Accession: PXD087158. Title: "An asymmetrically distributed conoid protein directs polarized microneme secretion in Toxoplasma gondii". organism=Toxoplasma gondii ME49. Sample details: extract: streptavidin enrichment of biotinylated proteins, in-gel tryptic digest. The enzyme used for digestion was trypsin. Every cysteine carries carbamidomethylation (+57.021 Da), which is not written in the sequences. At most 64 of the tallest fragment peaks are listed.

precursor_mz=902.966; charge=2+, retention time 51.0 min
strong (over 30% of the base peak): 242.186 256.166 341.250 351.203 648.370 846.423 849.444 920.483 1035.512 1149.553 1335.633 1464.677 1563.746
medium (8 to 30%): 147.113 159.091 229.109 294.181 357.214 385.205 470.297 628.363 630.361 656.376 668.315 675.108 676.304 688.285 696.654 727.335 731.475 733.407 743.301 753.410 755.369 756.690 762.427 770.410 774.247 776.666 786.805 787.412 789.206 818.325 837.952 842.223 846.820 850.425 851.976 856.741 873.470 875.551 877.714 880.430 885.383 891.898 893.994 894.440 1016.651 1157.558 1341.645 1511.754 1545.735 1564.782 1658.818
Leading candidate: IKVEWNDASNPSLGFK (near certain)
Modifications: none; Molecular formula: C82H125N21O25; Cleavages seen: 13 of 15; From protein: Acetyl-CoA carboxylase ACC1 (ACC1, S8FE00); Position in protein: 2026-2041; Protein's organism: Toxoplasma gondii; Precursor neutral mass: 1803.917 Da; Stretches of unproven order: S9-N10, P11-S12
Matched peaks:
- y1, 147.113
- imm. W, 159.091
- b2, 242.186
- y2, 294.181
- b3, 341.250
- y3, 351.203
- KVE internal, 357.214
- b4, 470.297
- y6-H2O, 630.361
- y6, 648.370
- b5, 656.376
- y12(2+), 668.315
- y15(2+), 846.423
- y8, 849.444
- y9, 920.483
- y10, 1035.512
- y11, 1149.553
- b10, 1157.558
- y12, 1335.633
- b12, 1341.645
- y13, 1464.677
- b14, 1511.754
- y14-H2O, 1545.735
- y14, 1563.746
- b15, 1658.818